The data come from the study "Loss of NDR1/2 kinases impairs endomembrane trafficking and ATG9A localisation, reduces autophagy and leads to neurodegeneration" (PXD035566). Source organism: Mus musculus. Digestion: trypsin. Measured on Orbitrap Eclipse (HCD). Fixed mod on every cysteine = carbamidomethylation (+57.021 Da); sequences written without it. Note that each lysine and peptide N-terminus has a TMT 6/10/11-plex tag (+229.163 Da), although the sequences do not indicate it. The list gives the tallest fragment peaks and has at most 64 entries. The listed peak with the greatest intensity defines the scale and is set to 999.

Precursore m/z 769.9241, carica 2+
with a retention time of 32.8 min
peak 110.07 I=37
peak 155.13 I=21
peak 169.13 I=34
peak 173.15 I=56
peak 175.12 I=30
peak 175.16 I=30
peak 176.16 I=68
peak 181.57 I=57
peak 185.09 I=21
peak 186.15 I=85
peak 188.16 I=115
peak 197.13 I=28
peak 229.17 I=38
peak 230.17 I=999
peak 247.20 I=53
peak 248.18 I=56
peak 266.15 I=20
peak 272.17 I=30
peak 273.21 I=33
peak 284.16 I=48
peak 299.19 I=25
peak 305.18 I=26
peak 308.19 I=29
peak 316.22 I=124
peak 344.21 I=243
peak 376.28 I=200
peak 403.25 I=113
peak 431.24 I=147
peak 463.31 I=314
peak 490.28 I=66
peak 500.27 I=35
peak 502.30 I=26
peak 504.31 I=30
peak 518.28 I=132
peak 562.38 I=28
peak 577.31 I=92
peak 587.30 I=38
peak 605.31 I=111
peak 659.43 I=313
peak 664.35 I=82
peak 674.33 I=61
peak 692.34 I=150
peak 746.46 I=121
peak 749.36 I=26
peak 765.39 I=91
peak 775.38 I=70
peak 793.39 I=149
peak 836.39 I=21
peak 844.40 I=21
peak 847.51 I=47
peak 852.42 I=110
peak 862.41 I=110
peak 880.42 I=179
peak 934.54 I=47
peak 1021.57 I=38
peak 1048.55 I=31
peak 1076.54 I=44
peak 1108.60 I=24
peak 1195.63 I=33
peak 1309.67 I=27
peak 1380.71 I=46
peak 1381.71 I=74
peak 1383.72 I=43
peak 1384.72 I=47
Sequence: NSSSSTSPVSK
Chance of being right: 0.99
Mods: only the fixed ones
Formula: C58[13C]8H113N15[15N]2O24
Monoisotopic mass: 1537.8353 Da
Mass error: -1.1 ppm
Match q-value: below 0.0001
From protein: Adenomatous polyposis coli protein (Apc, Q61315)
Peak assignments:
internal PV-CO	169.13
internal SP	185.09
internal PV	197.13
intact tag	230.17
internal SPV-H2O	266.15
internal SPV	284.16
a1	316.22
b1	344.21
y1	376.28
a2	403.25
b2	431.24
y2	463.31
a3	490.28
b3-H2O	500.27
b3	518.28
y3	562.38
a4	577.31
b4-H2O	587.30
b4	605.31
y4	659.43
a5	664.35
b5-H2O	674.33
b5	692.34
y5	746.46
a6	765.39
b6-H2O	775.38
b6	793.39
y6	847.51
a7	852.42
b7-H2O	862.41
b7	880.42
y7	934.54
y8	1021.57
a9	1048.55
b9	1076.54
y9	1108.60
y10	1195.63